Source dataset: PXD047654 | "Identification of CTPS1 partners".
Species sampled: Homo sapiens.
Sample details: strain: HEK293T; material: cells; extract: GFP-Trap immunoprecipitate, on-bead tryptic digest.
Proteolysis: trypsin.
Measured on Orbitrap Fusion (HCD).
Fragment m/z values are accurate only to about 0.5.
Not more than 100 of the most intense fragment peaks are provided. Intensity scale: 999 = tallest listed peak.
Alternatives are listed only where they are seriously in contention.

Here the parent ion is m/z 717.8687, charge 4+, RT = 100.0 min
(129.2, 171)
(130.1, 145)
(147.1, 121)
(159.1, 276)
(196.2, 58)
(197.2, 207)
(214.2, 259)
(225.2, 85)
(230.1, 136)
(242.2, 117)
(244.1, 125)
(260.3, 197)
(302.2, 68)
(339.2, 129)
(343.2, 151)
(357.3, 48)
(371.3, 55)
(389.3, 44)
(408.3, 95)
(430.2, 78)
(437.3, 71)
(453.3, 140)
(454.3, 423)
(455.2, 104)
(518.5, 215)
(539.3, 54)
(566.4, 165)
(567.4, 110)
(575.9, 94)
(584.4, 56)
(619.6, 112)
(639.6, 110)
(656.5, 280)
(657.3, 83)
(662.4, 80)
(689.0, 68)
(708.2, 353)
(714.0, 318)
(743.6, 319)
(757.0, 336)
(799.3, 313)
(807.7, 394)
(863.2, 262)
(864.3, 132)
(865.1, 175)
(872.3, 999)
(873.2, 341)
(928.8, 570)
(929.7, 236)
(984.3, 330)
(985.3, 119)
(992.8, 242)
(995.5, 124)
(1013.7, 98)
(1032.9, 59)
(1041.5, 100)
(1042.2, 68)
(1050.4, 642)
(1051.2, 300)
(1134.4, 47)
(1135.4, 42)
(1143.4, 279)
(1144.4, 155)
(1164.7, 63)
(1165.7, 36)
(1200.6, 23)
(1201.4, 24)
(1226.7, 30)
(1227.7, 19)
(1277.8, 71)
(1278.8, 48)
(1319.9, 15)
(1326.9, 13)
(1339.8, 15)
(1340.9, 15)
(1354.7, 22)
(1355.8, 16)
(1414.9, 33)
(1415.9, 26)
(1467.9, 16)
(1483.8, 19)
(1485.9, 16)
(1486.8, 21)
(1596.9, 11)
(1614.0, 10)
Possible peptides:
- QLNDLWDQIEQAHLELRTFEELK: 0.99
PTMs: none
Precursor mass error: +0.1 ppm
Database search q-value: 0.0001
From protein: Cell division cycle 5-like protein (CDC5L, Q99459)
Neutral mass: 2867.446 Da
Interpreted peaks:
129.2  y_1-H2O
147.1  y_1
159.1  immonium W
214.2  a_2
225.2  b_2-NH3
242.2  b_2 or y_2-H2O
260.3  y_2
339.2  b_3-NH3
371.3  y_3-H2O
389.3  y_3
453.3  b_4-H2O
454.3  b_4-NH3
455.2  b_4-NH3 13C
518.5  y_8²⁺ or y_4
566.4  b_5-H2O
584.4  b_5
619.6  y_15³⁺
639.6  y_10²⁺
662.4  y_16³⁺
708.2  y_11²⁺
743.6  y_12²⁺
807.7  y_13²⁺
863.2  y_14-H2O²⁺
872.3  y_14²⁺
928.8  y_15²⁺
992.8  y_16²⁺
995.5  b_8-H2O
1013.7  b_8
1050.4  y_17²⁺
1143.4  y_18²⁺
1164.7  y_9
1165.7  y_9 13C
1277.8  y_10
1278.8  y_10 13C
1414.9  y_11
1415.9  y_11 13C
1485.9  y_12
1614.0  y_13